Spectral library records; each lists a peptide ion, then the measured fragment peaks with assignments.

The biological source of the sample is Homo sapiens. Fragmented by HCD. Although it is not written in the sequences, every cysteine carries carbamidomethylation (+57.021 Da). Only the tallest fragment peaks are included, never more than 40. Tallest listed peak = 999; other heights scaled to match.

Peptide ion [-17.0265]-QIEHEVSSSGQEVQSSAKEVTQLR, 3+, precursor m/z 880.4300
(120.081) 273
(129.102) 516
(136.075) 228
(147.112) 248
(173.128) 221
(175.119) 425 <y1>
(463.228) 241 <a4>
(491.223) 519 <b4>
(517.308) 274 <y4>
(592.271) 280 <a5>
(616.381) 175 <y5>
(620.265) 999 <b5>
(673.374) 179 <y12^2>
(673.876) 223 <y12^2 iso1>
(719.334) 809 <b6>
(745.420) 441 <y6>
(762.710) 289 <y21^3>
(781.327) 969
(788.358) 204 <b7-H2O>
(806.368) 273 <b7>
(830.943) 183
(873.520) 291 <y7>
(874.427) 334 <precursor-H2O^3>
(875.413) 305
(883.494) 222
(917.463) 250 <y17^2>
(944.566) 211 <y8>
(960.980) 650 <y18^2>
(961.484) 860 <y18^2 iso1>
(1010.517) 474 <y19^2>
(1031.593) 332 <y9>
(1075.042) 232 <y20^2>
(1076.598) 333
(1118.618) 630 <y10>
(1165.507) 205 <b11>
(1229.652) 197 <y11-NH3>
(1246.679) 479 <y11>
(1294.549) 416 <b12>
(1345.740) 202 <y12>
(1393.609) 189 <b13>
Estimated confidence: firm, 99%